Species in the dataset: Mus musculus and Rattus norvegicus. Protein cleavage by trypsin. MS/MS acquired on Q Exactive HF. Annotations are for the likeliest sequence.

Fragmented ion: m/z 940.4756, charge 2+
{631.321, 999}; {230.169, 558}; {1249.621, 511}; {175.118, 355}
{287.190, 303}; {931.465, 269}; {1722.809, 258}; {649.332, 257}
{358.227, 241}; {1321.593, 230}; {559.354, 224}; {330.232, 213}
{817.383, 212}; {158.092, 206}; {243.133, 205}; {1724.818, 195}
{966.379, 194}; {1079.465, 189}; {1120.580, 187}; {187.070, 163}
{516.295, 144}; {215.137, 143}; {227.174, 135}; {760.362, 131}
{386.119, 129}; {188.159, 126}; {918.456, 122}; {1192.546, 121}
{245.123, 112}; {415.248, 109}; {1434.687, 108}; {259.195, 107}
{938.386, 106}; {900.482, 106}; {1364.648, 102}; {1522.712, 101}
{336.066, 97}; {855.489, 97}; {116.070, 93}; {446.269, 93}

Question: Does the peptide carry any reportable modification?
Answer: Yes, specifically a TMT 6/10/11-plex tag on the N-terminus and methylthio (MMTS) blocking on C8.

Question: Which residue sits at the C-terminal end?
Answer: Arginine, symbol R.

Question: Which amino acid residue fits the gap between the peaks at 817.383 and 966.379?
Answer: The difference is 148.996, which corresponds to cysteine (C) with methylthio (MMTS) blocking, residue mass 148.997.

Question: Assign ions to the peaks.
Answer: 158.092 = y1-NH3; 175.118 = y1; 187.070 = internal EG; 215.137 = internal IE-CO; 227.174 = internal LI; 230.169 = cleaved tag; 243.133 = internal IE; 245.123 = y2-NH3; 259.195 = a1; 287.190 = b1; 330.232 = a2; 336.066 = internal EGC(+45.99); 358.227 = b2; 415.248 = b3; 446.269 = y4; 516.295 = b4; 559.354 = y5; 631.321 = b5; 760.362 = b6; 817.383 = b7; 931.465 = precursor-H2O^2; 938.386 = a8; 966.379 = b8; 1079.465 = b9; 1120.580 = y10; 1192.546 = b10; 1249.621 = y11; 1321.593 = b11; 1364.648 = y12; 1522.712 = y14

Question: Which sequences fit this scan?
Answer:
1. (+229.16)-GAGTDEGC(+45.99)LIEILASR (high)

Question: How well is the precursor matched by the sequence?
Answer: The theoretical value, m/z 940.4764, yields a relative error of -0.8 ppm.